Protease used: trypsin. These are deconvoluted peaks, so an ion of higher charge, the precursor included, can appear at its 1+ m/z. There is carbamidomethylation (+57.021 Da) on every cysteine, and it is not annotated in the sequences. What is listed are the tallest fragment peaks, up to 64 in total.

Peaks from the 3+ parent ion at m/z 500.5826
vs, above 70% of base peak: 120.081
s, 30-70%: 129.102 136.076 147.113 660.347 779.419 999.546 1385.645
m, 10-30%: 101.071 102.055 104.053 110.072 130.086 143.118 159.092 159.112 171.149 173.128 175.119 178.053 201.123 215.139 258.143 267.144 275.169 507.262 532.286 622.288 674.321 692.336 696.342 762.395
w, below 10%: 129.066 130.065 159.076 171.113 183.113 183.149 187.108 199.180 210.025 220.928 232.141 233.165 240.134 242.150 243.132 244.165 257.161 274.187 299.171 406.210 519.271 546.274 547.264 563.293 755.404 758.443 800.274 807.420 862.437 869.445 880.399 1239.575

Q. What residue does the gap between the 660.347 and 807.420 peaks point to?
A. Spacing 147.073 -> phenylalanine (F), residue mass 147.068.

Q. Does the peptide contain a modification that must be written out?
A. The answer is no.

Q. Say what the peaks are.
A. 147.113 = y1 | 275.169 = y2 | 406.210 = y3 | 507.262 = y4 | 622.288 = y5 | 1239.575 = y10 | 532.286 = b4 | 660.347 = b5 | 807.420 = b6 | 129.102 = y1-H2O | 130.086 = y1-NH3 | 257.161 = y2-H2O | 258.143 = y2-NH3 | 233.165 = a2 | 779.419 = a6 | 547.264 = int FRDQ | 101.071 = imm(Q) | 104.053 = imm(M) | 120.081 = imm(F)

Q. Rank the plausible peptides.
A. LFRDQFADTMQK, near certain